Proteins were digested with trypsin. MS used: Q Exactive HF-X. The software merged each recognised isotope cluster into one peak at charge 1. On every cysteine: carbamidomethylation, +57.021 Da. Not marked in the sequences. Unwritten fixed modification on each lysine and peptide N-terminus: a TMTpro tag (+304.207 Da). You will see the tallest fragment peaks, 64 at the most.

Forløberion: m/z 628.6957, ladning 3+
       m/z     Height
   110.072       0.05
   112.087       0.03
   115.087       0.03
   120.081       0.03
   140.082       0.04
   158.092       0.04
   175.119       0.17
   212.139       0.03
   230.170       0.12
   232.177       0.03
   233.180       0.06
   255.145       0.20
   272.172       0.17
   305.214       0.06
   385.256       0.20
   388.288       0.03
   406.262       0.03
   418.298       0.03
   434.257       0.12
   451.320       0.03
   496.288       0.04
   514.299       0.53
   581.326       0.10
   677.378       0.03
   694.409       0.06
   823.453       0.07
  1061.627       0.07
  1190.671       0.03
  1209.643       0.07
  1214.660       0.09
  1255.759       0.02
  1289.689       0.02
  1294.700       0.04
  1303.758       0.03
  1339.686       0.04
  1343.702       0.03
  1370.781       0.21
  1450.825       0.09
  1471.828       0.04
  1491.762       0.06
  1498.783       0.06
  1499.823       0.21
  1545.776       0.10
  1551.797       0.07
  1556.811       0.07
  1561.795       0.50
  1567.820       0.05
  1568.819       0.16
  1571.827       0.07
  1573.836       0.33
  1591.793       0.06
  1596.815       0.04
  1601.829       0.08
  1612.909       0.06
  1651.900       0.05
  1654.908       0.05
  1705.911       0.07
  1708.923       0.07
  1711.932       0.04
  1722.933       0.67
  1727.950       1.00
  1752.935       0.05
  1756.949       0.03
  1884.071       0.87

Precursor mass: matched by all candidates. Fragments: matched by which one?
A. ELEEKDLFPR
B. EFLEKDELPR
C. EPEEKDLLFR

EFLEKDELPR, choice B. Ion matches (b and y): 5 for A, 16 for B and 4 for C.

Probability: 0.99
Ions assigned:
- 175.119: y1
- 272.172: y2
- 385.256: y3
- 514.299: y4
- 1061.627: y6
- 1190.671: y7
- 1303.758: y8
- 1450.825: y9
- 434.257: b1
- 581.326: b2
- 694.409: b3
- 823.453: b4
- 1255.759: b5
- 1370.781: b6
- 1499.823: b7
- 1612.909: b8
- 158.092: y1-NH3
- 255.145: y2-NH3
- 496.288: y4-H2O
- 677.378: b6-NH3^2+
- 406.262: a1
- 1471.828: a7
- 1884.071: parent
- 112.087: R-NH3 immonium
- 120.081: F immonium
- 305.214: intact tag